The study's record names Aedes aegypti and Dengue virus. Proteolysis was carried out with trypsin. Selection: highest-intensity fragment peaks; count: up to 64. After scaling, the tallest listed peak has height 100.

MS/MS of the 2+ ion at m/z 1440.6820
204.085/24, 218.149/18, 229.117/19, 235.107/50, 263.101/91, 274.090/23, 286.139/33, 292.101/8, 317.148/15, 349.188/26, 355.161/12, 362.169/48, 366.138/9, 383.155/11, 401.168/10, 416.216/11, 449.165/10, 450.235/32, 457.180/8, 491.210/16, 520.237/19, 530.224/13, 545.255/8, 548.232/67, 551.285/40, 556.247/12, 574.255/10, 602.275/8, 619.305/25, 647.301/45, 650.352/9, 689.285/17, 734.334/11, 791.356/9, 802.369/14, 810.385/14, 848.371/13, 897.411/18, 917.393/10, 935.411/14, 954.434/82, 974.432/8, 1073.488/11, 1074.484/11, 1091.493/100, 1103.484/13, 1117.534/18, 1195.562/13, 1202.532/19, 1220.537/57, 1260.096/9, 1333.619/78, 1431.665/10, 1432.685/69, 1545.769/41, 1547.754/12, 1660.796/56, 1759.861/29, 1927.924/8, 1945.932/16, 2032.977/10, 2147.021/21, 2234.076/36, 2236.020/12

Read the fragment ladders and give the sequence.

The neutral mass calculated from the precursor m/z 1440.6820 and charge 2+ is 2879.349 Da.

Reading from the C-terminal end, the y series starts at water plus a proton (19.018):
y2 218.149: +199.131 = a gap consistent with A + K
y3 349.188: +131.039 = M
y4 450.235: +101.047 = T
y5 551.285: +101.050 = T
y6 650.352: +99.067 = V
y7 810.385: +160.033 = C(+57.02)
y8 897.411: +87.026 = S
y9 954.434: +57.023 = G
y10 1091.493: +137.059 = H
y12 1333.619: +242.126 = a gap consistent with E + L/I, or K + N
y13 1432.685: +99.066 = V
y14 1545.769: +113.084 = L/I
y16 1759.861: +214.092 = a gap consistent with D + V
y17 1945.932: +186.071 = W
y18 2032.977: +87.045 = S
y? 2147.021: +114.044 = a gap consistent with N, or G + G
Mass difference, last y ion to MH+: 733.34 = a gap, not read here

Series: b; read from: N-terminus; start: a proton (1.007):
b2 263.101: +262.094 = a gap consistent with D + F, or M + M
b3 362.169: +99.068 = V
b4 491.210: +129.041 = E
b5 548.232: +57.022 = G
b6 647.301: +99.069 = V
b7 734.334: +87.033 = S
b8 791.356: +57.022 = G
b9 848.371: +57.015 = G
b10 935.411: +87.040 = S

Partial sequence: <262.094>VEGVSGGSW<214.092>LV<242.126>HGSC(cam)VTTM<199.131>. Mass does not tell L from I, so L stands for either.

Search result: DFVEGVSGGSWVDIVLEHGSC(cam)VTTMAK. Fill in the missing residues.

262.094: DF, 262.095 by calculation
214.092: VD, 214.095 by calculation
242.126: LE, 242.127 by calculation
199.131: AK, 199.132 by calculation
Peptide mass: 2879.347 Da (calculated).

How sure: very high, 99%
Fragment assignments:
218.149 y2+
229.117 internal VE
235.107 a2+
263.101 b2+
286.139 internal VEG
349.188 y3+
362.169 b3+
450.235 y4+
491.210 b4+
520.237 a5+
530.224 b5-H2O+
548.232 b5+
551.285 y5+
619.305 a6+
647.301 b6+
650.352 y6+
734.334 b7+
791.356 b8+
810.385 y7+
848.371 b9+
897.411 y8+
917.393 b10-H2O+
935.411 b10+
954.434 y9+
1073.488 y10-H2O+
1074.484 y10-H2O+ isotope
1091.493 y10+
1103.484 b11-H2O+
1117.534 y21++
1195.562 y23++
1202.532 b12-H2O+
1220.537 b12+
1260.096 y24++
1333.619 y12+
1431.665 prec-H2O++
1432.685 y13+
1545.769 y14+
1660.796 b16+
1759.861 y16+
1927.924 y17-H2O+
1945.932 y17+
2032.977 y18+
2147.021 y20+
2234.076 y21+